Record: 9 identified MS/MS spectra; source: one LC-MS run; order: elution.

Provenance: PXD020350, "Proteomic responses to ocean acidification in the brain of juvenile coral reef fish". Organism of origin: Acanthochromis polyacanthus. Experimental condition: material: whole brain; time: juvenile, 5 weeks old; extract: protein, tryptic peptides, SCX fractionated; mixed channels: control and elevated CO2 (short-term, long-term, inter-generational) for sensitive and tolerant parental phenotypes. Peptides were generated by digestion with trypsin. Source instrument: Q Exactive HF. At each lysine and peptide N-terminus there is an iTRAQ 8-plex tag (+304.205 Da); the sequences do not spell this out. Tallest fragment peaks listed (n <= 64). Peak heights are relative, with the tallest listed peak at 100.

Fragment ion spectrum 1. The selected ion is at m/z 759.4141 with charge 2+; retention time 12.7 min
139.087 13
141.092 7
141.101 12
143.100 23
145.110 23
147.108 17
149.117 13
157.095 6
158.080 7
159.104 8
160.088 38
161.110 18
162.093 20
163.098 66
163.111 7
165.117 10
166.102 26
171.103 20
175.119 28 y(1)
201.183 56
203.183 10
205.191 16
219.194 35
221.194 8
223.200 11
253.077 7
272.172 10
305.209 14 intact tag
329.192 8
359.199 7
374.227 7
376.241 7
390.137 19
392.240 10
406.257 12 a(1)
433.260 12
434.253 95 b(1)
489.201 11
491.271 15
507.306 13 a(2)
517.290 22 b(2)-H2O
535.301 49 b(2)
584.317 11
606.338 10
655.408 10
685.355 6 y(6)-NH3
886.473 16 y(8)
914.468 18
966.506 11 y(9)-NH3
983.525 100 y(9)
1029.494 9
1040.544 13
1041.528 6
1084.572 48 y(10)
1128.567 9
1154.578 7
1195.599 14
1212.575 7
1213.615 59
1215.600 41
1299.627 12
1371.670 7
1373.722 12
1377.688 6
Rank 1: ETPPSGTLQQR (prob. 90%)
Modifications: only the fixed ones
Intensity explained: 33%
Neutral mass: 1516.814 Da

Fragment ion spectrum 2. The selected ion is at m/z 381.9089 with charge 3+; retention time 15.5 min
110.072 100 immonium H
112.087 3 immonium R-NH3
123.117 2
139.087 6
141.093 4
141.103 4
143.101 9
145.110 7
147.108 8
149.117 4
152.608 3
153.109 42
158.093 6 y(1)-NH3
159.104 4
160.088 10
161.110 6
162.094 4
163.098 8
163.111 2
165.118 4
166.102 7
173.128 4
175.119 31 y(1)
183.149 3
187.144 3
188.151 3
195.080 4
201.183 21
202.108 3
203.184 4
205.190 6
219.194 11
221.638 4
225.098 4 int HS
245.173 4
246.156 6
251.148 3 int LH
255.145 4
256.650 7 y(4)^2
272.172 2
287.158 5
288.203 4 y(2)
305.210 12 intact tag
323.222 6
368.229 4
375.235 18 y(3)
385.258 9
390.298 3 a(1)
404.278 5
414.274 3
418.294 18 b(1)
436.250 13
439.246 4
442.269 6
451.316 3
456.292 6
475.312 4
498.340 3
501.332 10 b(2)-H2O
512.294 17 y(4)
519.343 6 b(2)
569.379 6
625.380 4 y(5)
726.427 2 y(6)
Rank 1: LTLHSLR (prob. 99%)
Modifications: only the fixed ones
Intensity explained: 46%
Neutral mass: 1142.705 Da

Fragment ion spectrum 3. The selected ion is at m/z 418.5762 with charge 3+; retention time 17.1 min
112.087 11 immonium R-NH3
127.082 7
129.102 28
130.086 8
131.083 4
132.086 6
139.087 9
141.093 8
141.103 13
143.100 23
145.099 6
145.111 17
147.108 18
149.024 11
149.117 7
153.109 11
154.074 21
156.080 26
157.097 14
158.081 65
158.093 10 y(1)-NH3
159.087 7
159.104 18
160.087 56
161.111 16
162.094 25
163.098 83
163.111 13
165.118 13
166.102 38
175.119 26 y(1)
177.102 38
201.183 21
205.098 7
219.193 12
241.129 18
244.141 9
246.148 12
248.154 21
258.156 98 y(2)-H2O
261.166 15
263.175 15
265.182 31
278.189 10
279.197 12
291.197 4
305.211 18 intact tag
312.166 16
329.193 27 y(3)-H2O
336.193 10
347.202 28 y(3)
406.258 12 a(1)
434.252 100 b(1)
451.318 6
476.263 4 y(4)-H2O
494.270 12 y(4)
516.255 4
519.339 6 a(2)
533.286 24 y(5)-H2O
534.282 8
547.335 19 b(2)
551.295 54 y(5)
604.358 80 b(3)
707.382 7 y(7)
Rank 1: ELGVGFATR (prob. 99%)
Modifications: only the fixed ones
Intensity explained: 39%
Source protein: Cellular retinoic acid-binding protein 1 (A0A3Q1FK93)
Residues: 23-31
Organism: Acanthochromis polyacanthus
Neutral mass: 1252.707 Da

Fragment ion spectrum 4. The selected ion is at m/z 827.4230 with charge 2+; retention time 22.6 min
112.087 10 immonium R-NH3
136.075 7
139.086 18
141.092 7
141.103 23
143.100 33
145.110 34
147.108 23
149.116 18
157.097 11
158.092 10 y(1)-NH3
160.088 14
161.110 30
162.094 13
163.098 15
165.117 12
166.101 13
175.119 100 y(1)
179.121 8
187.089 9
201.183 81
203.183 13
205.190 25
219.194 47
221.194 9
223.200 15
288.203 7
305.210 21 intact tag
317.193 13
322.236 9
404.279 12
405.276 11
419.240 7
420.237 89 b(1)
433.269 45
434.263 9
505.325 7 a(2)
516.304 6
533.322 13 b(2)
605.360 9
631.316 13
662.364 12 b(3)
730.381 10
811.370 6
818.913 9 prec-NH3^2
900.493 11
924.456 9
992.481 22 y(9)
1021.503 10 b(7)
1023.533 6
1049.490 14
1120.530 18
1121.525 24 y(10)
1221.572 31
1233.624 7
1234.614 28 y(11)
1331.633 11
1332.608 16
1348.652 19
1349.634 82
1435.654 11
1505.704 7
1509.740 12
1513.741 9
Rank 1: DIEGSSQVLMDR (prob. 90%)
Modifications: only the fixed ones
Intensity explained: 28%
Neutral mass: 1652.831 Da

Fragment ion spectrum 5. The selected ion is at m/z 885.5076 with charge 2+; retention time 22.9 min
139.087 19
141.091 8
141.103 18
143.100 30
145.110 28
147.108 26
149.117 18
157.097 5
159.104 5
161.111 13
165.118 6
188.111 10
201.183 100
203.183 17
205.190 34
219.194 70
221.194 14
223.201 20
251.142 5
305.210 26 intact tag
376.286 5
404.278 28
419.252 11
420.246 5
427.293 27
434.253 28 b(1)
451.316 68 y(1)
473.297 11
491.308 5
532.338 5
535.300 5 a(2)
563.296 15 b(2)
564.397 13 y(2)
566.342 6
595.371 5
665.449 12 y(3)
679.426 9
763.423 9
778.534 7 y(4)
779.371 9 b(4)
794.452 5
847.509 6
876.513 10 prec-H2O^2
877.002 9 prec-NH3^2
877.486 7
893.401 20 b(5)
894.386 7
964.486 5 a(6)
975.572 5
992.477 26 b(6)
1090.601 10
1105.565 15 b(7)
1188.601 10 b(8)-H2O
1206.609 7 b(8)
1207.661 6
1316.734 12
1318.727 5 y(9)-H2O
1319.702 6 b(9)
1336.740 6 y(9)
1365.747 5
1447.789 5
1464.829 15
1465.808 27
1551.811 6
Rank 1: EESENVLTLK (prob. 99%)
Modifications: only the fixed ones
Intensity explained: 30%
Neutral mass: 1769.001 Da

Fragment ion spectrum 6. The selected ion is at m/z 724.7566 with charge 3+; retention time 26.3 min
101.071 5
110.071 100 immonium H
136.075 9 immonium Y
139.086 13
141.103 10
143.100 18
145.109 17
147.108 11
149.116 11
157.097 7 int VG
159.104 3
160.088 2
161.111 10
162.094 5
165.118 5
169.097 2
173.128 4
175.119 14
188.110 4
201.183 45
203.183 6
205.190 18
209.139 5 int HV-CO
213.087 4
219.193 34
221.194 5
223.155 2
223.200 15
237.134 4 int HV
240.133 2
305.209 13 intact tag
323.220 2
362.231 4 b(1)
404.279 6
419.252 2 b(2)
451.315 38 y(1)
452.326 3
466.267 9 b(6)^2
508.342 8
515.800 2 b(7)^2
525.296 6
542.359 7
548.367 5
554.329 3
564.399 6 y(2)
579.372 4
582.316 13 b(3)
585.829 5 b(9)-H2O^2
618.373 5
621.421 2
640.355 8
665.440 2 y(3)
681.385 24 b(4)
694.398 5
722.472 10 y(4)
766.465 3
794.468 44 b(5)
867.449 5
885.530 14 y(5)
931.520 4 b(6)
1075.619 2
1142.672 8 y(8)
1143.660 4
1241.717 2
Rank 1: GGYVLHVGTVYGTLK (prob. 99%)
Modifications: only the fixed ones
Intensity explained: 48%
Source protein: Alanine--tRNA ligase (AARS, A0A3Q1FTP4)
Residues: 570-584
Organism: Acanthochromis polyacanthus
Neutral mass: 2171.248 Da

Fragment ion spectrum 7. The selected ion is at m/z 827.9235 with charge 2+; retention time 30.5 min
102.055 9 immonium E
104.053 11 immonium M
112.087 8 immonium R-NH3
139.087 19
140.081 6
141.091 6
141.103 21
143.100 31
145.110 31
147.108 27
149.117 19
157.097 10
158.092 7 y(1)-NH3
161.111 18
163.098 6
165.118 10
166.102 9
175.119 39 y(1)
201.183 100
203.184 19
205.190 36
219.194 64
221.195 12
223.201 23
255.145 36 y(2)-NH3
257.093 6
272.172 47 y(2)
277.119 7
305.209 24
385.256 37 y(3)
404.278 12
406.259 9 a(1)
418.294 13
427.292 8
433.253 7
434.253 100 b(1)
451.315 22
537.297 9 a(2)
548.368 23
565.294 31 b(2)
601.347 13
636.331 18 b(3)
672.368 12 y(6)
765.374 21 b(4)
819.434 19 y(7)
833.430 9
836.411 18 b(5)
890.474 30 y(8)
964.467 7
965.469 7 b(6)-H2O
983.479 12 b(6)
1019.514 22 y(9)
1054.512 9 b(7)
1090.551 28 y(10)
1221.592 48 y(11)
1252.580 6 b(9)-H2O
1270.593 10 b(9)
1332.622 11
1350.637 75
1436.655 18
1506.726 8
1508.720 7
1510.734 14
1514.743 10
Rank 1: EMAEAFASEIPR (prob. 99%)
Modifications: only the fixed ones
Intensity explained: 44%
Source protein: AP-2 complex subunit alpha (A0A3Q1FPB4)
Residues: 142-153
Organism: Acanthochromis polyacanthus
Neutral mass: 1653.832 Da

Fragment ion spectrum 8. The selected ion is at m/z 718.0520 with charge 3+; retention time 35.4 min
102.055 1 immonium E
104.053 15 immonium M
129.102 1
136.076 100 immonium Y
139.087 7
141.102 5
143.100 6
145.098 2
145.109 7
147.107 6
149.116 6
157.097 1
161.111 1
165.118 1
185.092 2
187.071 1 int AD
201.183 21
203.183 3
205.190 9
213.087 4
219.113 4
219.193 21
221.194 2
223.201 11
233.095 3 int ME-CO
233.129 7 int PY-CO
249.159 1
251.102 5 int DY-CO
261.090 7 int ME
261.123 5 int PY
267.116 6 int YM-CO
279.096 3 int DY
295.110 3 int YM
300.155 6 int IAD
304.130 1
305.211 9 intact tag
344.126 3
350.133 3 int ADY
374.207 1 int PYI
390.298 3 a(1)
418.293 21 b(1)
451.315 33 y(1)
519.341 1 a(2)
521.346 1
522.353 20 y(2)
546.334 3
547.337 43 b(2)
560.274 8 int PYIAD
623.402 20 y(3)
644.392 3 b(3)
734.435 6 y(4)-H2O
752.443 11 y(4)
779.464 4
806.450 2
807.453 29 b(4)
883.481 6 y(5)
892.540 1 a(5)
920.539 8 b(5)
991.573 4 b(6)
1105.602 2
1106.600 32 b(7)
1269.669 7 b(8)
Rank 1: IEPYIADYMETAK (prob. 99%)
Modifications: only the fixed ones
Intensity explained: 76%
Source protein: Apolipoprotein A-I-1-like (A0A3Q1F658)
Residues: 188-200
Organism: Acanthochromis polyacanthus
Neutral mass: 2151.134 Da

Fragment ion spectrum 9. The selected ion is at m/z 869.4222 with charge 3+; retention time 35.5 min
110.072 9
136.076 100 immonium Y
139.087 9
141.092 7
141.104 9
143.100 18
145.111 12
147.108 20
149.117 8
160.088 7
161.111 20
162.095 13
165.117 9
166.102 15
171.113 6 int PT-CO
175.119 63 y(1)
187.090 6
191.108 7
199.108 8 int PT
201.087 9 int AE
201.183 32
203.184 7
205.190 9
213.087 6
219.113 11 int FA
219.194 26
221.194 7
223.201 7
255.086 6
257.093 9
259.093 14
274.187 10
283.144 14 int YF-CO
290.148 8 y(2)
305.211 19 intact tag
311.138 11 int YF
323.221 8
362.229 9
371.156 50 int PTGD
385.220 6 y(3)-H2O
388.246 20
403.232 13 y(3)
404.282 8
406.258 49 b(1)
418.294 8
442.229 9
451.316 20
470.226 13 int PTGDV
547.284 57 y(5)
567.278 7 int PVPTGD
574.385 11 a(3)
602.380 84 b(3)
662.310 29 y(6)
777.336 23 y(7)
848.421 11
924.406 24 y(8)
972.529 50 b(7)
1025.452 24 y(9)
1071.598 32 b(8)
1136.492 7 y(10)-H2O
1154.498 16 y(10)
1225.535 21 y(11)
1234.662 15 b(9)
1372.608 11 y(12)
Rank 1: TPVPTGDVYFAETFDDGSLDR (prob. 99%)
Modifications: only the fixed ones
Intensity explained: 67%
Source protein: Calmegin (A0A3Q1FZ84)
Residues: 99-119
Organism: Acanthochromis polyacanthus
Neutral mass: 2605.245 Da